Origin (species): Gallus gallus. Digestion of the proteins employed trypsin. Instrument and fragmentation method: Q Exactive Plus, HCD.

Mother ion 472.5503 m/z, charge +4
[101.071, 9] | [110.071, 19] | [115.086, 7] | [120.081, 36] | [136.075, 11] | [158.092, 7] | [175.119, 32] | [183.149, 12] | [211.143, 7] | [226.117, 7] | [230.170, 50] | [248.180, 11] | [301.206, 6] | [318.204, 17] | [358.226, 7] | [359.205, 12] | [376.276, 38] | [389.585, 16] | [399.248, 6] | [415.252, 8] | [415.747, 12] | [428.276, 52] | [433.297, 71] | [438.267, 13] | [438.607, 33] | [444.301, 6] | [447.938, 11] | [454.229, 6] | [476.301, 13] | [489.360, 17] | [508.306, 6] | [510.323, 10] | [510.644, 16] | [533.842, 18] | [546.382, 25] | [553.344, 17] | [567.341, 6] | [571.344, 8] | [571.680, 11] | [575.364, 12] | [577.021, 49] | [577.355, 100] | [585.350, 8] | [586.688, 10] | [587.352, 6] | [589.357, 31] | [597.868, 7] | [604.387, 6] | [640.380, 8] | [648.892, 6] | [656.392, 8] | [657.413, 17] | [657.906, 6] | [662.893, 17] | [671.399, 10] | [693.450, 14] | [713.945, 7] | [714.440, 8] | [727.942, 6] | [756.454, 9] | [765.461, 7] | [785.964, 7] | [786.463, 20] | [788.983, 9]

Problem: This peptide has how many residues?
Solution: Length: 10 residues.

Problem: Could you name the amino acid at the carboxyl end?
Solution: That is lysine (K).

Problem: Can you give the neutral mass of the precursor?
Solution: Taking the proton mass 1.00728 off the m/z and then multiplying by 4 gives 1886.172 Da.

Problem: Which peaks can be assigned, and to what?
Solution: 376.276 y1 | 433.297 y2 | 546.382 y3 | 693.450 y4 | 508.306 y7++ | 510.323 y9+++ | 359.205 b1 | 533.842 b5++ | 597.868 b6++ | 671.399 b7++ | 447.938 b7+++ | 727.942 b8++ | 756.454 b9++ | 428.276 b3-NH3++ | 476.301 b4-H2O++ | 589.357 b6-NH3++ | 662.893 b7-NH3++ | 101.071 Q immonium | 120.081 F immonium | 230.170 intact tag

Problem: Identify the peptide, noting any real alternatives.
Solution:
  [+229.1629]-EK[+229.1629]RPPQFIGK[+229.1629] (prob. 0.99)

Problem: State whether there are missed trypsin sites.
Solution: Yes: after K2 (1 in all).

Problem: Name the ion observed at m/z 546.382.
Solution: m/z 546.382 corresponds to y3, i.e. the last 3 residues (IGK), charge 1+.

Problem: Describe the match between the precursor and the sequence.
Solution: By calculation the m/z is 472.5500, which means an error of +0.6 ppm.